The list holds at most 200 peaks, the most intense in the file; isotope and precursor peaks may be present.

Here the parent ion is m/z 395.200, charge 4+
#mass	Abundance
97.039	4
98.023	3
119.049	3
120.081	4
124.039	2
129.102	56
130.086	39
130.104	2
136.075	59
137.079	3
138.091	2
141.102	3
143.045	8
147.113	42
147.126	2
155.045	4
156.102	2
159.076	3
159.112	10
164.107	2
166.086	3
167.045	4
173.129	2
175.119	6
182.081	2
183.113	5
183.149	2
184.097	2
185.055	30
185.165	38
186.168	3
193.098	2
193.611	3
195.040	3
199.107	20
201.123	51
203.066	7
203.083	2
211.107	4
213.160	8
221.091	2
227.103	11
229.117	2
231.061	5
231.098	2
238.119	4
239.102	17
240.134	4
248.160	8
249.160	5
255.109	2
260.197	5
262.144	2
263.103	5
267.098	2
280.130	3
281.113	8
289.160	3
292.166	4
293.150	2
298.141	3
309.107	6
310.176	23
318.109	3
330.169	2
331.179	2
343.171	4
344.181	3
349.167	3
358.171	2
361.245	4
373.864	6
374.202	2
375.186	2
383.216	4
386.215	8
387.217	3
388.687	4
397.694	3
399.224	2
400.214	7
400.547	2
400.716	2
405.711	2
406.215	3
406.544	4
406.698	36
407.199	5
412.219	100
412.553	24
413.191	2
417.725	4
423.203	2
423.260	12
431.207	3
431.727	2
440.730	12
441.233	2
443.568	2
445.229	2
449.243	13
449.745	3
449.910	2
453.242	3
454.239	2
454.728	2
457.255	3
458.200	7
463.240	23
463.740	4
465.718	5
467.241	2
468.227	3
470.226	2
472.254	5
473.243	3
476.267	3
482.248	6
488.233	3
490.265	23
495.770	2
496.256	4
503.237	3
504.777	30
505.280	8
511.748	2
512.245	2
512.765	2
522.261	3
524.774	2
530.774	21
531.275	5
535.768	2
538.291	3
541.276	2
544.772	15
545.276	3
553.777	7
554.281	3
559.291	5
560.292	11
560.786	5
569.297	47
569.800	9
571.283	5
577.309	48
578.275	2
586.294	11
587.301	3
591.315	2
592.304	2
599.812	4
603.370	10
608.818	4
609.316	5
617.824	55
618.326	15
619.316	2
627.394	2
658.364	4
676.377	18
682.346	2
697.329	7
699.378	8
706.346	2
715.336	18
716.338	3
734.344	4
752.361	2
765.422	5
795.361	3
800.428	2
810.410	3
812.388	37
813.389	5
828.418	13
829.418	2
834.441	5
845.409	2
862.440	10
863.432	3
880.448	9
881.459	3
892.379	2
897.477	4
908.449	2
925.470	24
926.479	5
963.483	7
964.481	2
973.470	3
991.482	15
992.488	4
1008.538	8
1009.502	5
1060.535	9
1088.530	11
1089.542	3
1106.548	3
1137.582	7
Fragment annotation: 147.113: y1 +K | 310.176: y2 +Y | 423.260: y3 +L | 538.291: y4 +D | 765.422: y6 +RA | 383.216: y6 2+ | 880.448: y7 +D | 440.730: y7 2+ | 1008.538: y8 +K | 504.777: y8 2+ | 1137.582: y9 +E | 569.297: y9 2+ | 617.824: y10 2+ +P | 412.219: y10 3+ | 449.910: y11 3+ +L | 231.061: b2 +DD | 129.102: y1-H2O | 130.086: y1-NH3 | 292.166: y2-H2O | 293.150: y2-NH3 | 591.315: y5-H2O | 862.440: y7-H2O | 863.432: y7-NH3 | 431.727: y7-H2O 2+ | 495.770: y8-H2O 2+ | 560.292: y9-H2O 2+ | 560.786: y9-NH3 2+ | 608.818: y10-H2O 2+ | 511.748: b9-H2O 2+ | 203.066: a2 | 343.171: internal-DRA | 458.200: internal-DRAD | 470.226: internal-PEKD | 136.075: imm Y | 130.104: y1-H2O 13C | 137.079: imm Y 13C | 412.553: y10 3+ 13C | 441.233: y7 2+ 13C | 505.280: y8 2+ 13C | 569.800: y9 2+ 13C | 609.316: y10-H2O 2+ 13C | 618.326: y10 2+ 13C | 881.459: y7 13C
Interpretation: DDLPEKDRADLYK
How sure: 0.99
Modified residues: none | Share of listed intensity explained: 40% | Cleavages seen: 10 of 12 | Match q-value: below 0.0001 | Precursor neutral mass: 1576.771 Da | Stretches of unproven order: R8-A9

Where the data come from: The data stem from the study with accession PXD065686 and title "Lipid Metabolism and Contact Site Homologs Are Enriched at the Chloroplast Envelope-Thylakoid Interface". Derived from Lathyrus oleraceus. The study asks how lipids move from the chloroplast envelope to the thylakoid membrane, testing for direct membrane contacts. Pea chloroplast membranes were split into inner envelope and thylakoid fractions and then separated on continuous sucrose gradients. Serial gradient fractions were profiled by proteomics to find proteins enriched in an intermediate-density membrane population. Sample conditions: material: chloroplast membrane fraction; extract: sucrose gradient membrane fraction, in-gel tryptic digest. Proteolysis was carried out with trypsin. Instrument: Orbitrap Eclipse.